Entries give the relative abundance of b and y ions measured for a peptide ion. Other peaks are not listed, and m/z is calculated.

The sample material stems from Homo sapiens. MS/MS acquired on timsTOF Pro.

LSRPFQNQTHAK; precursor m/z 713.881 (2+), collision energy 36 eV
```text
1072.553, 0.16 b9
843.447, 0.21 b7
729.404, 0.22 b6
357.224, 0.48 b3
218.150, 1.00 y2
```

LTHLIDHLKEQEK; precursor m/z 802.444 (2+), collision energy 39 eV
```text
1252.690, 1.00 y10
1139.605, 0.66 y9
1026.521, 0.59 y8
911.495, 0.95 y7
830.452, 0.68 b7
774.436, 0.86 y6
693.393, 0.44 b6
661.352, 0.92 y5
578.366, 0.63 b5
533.257, 0.86 y4
465.282, 0.80 b4
352.198, 0.41 b3
```

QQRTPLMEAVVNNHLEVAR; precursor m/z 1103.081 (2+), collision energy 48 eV
```text
1481.753, 0.50 y13
1051.564, 0.46 y9
952.496, 0.31 y8
855.451, 0.83 b7
724.410, 1.00 y6
```

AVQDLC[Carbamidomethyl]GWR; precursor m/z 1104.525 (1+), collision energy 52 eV
```text
934.420, 0.18 y7
930.414, 0.22 b8
744.334, 0.17 b7
691.334, 0.90 y5
687.313, 1.00 b6
578.250, 0.35 y4
527.282, 0.18 b5
418.220, 0.70 y3
414.198, 0.35 b4
361.198, 0.77 y2
```

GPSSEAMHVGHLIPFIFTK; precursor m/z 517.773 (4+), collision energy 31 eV
```text
1172.683, 0.18 y10
1090.474, 0.05 b11
953.415, 0.26 b10
896.393, 0.05 b9
870.469, 0.13 y15++
865.518, 0.14 y7
797.325, 0.12 b8
770.429, 0.11 y13++
752.434, 1.00 y6
660.266, 0.22 b7
655.381, 0.52 y5
545.740, 0.39 b11++
508.313, 0.63 y4
477.211, 0.12 b10++
458.188, 0.13 b5
448.700, 0.33 b9++
395.229, 0.69 y3
376.721, 0.32 y6++
248.160, 0.31 y2
242.114, 0.42 b3
```

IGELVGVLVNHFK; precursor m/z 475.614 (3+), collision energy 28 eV
```text
1012.594, 0.41 y9
913.525, 0.45 y8
856.504, 0.41 y7
757.436, 1.00 y6
644.352, 0.79 y5
569.329, 0.27 b6
563.343, 0.10 y10++
545.283, 0.46 y4
506.801, 0.69 y9++
457.266, 0.41 y8++
431.240, 0.88 y3
379.221, 0.59 y6++
322.679, 0.34 y5++
300.155, 0.32 b3
294.181, 0.45 y2
```